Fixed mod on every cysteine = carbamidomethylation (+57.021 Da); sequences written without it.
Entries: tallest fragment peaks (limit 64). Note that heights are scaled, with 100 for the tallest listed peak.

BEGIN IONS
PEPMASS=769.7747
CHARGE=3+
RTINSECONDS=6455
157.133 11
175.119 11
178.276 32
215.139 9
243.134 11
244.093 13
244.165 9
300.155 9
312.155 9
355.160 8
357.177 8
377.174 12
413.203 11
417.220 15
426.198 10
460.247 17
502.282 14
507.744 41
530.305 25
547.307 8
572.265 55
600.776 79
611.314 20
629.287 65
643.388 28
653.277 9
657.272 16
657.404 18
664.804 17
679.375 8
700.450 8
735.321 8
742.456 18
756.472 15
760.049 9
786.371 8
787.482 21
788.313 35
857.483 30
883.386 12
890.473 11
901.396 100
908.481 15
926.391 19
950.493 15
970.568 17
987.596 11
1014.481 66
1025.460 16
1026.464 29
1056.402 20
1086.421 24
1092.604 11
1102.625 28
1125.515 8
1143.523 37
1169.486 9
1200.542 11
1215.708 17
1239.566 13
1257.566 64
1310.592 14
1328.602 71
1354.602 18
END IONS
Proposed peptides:
#1 [Acetyl]-RTDPVPVTIALDSLSWLLLR 30%
Peak annotations: 1102.625 -> y9, 787.482 -> y6, 611.314 -> b5, 970.568 -> y8-NH3, 1215.708 -> y10, 908.481 -> b8, 502.282 -> b9-H2O++, 1092.604 -> b10, 987.596 -> y8, 890.473 -> b8-H2O, 175.119 -> y1, 700.450 -> y5

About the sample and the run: Cleavage enzyme: trypsin. Spectra from Orbitrap Fusion Lumos.